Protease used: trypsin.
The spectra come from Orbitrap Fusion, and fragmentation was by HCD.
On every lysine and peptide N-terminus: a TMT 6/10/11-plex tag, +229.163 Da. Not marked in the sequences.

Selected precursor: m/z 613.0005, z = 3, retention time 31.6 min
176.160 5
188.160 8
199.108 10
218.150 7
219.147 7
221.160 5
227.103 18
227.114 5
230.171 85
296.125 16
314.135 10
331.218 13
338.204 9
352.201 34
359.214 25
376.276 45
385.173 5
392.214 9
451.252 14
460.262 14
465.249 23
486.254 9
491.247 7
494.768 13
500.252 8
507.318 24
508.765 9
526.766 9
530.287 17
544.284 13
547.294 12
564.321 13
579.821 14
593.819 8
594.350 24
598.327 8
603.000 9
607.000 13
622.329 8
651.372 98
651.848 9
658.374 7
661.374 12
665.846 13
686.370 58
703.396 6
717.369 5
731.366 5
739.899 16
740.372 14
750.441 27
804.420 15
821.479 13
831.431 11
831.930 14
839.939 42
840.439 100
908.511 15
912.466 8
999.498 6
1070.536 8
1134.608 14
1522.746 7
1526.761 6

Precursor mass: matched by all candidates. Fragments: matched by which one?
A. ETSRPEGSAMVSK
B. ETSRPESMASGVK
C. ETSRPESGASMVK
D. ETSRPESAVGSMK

D
Ion matches (b and y): 11 for A, 13 for B, 13 for C and 21 for D.

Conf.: secure
Fragment annotation:
m/z 199.108: internal PE-CO
m/z 227.103: internal PE
m/z 230.171: intact tag
m/z 296.125: internal PES-H2O
m/z 314.135: internal PES
m/z 331.218: a1
m/z 352.201: b4++
m/z 359.214: b1
m/z 376.276: y1
m/z 385.173: internal PESA
m/z 392.214: b5-NH3++
m/z 460.262: b2
m/z 465.249: b6++
m/z 500.252: b7-NH3++
m/z 507.318: y2
m/z 508.765: b7++
m/z 544.284: b8++
m/z 547.294: b3
m/z 593.819: b9++
m/z 594.350: y3
m/z 607.000: precursor-H2O+++
m/z 622.329: b10++
m/z 651.372: y4
m/z 665.846: b11++
m/z 686.370: b4-NH3
m/z 703.396: b4
m/z 731.366: b12++
m/z 739.899: y12++
m/z 750.441: y5
m/z 821.479: y6
m/z 908.511: y7
m/z 912.466: b6-NH3
m/z 999.498: b7-NH3
m/z 1070.536: b8-NH3
m/z 1134.608: y9